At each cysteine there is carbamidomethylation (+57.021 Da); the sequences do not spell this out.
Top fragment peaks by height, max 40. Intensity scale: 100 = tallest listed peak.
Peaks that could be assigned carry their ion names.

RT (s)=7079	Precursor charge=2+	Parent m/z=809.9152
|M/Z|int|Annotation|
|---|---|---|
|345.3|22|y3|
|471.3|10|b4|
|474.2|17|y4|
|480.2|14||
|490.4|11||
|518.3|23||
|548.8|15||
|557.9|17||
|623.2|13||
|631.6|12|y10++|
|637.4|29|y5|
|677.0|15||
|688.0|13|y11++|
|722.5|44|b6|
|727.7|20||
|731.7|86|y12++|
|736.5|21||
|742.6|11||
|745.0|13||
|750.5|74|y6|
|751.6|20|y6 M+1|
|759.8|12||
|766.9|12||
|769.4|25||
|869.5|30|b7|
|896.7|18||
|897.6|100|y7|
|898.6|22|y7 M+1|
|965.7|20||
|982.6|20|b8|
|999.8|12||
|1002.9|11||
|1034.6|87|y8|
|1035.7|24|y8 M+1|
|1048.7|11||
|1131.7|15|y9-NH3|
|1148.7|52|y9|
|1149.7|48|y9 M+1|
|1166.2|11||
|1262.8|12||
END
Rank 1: (fo)-ESLLNHFLYEVAR
Confidence: 0.80
Also possible: ES(fo)LLNHFLYEVAR 0.05; something unlisted 0.15
Protein: Afamin (AFM, P43652)
Protein positions: 156-168

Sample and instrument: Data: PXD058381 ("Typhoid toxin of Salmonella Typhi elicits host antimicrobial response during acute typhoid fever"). Sample source (organism): Homo sapiens. Plasma immunodepleted of 14 abundant proteins (MARS-14), acetone precipitated, S-Trap trypsin digestion; nanoLC (125 min gradient, C18) on Orbitrap Elite, label-free quantification with MaxQuant. Experimental condition: material: blood plasma, immunodepleted of 14 abundant proteins. Cleaved with trypsin. Fragmentation: CID; instrument: LTQ Orbitrap Elite. Low-resolution MS/MS; allow 0.5 m/z on fragment masses.